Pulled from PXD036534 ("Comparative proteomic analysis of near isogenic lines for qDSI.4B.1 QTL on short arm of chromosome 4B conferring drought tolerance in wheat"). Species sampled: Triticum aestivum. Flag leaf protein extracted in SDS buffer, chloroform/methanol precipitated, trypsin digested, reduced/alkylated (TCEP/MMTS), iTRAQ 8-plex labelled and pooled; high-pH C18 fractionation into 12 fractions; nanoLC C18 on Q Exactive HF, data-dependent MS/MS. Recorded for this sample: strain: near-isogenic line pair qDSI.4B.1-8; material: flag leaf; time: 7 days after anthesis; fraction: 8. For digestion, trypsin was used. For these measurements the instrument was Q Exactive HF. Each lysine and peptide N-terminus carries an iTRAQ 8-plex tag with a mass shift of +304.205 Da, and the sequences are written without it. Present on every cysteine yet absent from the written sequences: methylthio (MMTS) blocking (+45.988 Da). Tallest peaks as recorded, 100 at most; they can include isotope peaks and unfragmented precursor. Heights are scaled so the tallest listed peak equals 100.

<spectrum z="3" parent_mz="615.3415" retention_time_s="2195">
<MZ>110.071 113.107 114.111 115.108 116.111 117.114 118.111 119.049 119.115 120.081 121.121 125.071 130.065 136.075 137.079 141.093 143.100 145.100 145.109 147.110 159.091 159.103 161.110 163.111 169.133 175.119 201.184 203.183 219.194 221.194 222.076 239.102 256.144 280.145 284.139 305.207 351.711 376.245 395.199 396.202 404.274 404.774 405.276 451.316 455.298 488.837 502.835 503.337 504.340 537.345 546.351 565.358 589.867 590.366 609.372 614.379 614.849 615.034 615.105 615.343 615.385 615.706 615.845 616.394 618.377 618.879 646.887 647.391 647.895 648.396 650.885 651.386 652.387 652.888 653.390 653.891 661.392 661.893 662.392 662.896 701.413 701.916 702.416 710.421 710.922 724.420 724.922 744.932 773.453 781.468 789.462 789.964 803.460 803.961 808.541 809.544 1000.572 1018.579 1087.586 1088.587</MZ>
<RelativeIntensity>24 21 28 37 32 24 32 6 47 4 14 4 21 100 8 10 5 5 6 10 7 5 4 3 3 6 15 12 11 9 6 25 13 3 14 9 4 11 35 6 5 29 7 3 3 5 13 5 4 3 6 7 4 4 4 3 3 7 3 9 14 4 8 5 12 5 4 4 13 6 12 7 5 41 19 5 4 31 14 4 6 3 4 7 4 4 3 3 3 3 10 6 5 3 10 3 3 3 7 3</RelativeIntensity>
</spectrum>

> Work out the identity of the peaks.
239.10,y2 +YG
376.25,b1 +A
808.54,b2 +K
404.77,b2++
502.84,b4++ +PV
546.35,b5++ +S
589.87,b6++ +S
618.38,b7++ +G
661.89,b8++ +S
710.42,b9++ +P
803.46,b10++ +W
537.35,b5-H2O++
609.37,b7-H2O++
652.89,b8-H2O++
701.41,b9-H2O++
615.34,prec+++
256.14,internal PW-CO
284.14,internal PW
136.08,imm. Y
159.09,imm. W
113.11,reporter
114.11,reporter
115.11,reporter
116.11,reporter
117.11,reporter
118.11,reporter
119.12,reporter
121.12,reporter
137.08,imm. Y M+1
405.28,b2++ M+1
503.34,b4++ M+1
590.37,b6++ M+1
618.88,b7++ M+1
653.39,b8-H2O++ M+1
653.89,b8-H2O++ M+2
662.39,b8++ M+1
662.90,b8++ M+2
701.92,b9-H2O++ M+1
702.42,b9-H2O++ M+2
710.92,b9++ M+1
803.96,b10++ M+1
809.54,b2 M+1

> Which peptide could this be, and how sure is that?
{"AKPVSSGSPWYG": "almost certain, 99%"}

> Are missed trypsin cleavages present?
No site was missed.

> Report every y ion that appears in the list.
y2.

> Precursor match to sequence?
Calculated m/z: 615.3436; error: -3.4 ppm.